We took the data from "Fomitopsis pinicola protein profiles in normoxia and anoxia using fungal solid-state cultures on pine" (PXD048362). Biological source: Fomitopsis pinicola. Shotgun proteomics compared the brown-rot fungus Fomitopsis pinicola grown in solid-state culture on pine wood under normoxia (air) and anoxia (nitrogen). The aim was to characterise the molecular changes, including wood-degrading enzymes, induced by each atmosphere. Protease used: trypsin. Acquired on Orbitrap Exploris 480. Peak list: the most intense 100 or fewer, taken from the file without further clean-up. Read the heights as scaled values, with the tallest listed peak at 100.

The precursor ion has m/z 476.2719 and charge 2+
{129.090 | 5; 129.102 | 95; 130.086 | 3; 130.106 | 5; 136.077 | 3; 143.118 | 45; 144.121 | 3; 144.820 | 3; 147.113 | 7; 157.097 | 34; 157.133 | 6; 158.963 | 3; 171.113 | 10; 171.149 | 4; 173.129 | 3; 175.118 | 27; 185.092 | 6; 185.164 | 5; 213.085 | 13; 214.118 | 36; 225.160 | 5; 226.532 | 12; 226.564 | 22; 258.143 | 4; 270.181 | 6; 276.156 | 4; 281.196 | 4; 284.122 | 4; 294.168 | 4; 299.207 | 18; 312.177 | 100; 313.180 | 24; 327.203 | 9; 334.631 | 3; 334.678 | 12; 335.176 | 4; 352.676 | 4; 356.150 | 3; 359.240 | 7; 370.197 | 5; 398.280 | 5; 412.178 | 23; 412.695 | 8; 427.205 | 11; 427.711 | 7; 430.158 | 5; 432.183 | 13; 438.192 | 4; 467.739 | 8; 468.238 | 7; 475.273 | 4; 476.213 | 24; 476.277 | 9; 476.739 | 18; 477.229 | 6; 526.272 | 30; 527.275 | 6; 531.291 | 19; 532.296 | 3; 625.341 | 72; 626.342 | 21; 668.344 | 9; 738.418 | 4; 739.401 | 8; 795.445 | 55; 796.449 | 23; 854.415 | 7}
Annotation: a2 129.102; a2 M+1 130.106; internal GI-CO 143.118; internal GI-CO M+1 144.121; b2 157.097; internal GI 171.113; y1 175.118; b3 214.118; internal VGI 270.181; y2-H2O 294.168; a4 299.207; y2 312.177; y2 M+1 313.180; b4 327.203; y3 427.205; y4 526.272; y4 M+1 527.275; y5 625.341; y5 M+1 626.342; y6 738.418; y7 795.445; y7 M+1 796.449
Possible identities:
1. GVGIVVDHR, almost certain, 99%
PTMs: none
Elemental formula: C41H70N14O12
Monoisotopic mass: 950.5298 Da
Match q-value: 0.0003
Stretches of unproven order: G1-V2